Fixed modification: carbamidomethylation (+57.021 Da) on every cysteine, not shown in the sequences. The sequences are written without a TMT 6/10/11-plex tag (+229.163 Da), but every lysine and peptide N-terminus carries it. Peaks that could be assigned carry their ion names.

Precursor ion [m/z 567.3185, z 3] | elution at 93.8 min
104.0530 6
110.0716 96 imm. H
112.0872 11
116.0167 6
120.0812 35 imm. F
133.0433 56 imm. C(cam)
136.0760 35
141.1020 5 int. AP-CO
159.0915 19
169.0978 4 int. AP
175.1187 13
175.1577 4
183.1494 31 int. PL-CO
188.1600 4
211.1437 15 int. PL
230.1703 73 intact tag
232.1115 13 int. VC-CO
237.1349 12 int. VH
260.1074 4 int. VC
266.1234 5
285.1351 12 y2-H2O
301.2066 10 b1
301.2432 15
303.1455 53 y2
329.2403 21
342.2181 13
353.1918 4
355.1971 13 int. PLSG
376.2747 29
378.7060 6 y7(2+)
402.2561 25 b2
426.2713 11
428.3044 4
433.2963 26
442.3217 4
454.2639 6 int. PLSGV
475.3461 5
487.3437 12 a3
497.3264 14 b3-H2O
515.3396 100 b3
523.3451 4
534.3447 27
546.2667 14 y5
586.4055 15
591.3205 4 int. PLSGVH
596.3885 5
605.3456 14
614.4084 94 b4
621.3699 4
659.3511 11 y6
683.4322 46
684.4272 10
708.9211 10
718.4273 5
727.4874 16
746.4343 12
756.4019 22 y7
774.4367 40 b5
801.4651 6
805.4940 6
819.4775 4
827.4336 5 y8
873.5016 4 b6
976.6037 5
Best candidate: ATLVCVAPLSGVHF
Confidence in the match: almost certain, 99%
Error: +0.4 ppm
Share of listed intensity explained: 65%
Bond coverage: 10 of 13
From protein: Ig-like domain-containing protein (A1BG, A0ABI8APP3)
Organism: Felis catus
Termini: one end was not made by the enzyme

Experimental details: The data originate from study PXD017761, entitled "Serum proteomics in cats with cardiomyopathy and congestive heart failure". The sample comes from Felis catus. Experimental condition: material: serum. The proteins had been digested by trypsin. Data acquired on Q Exactive.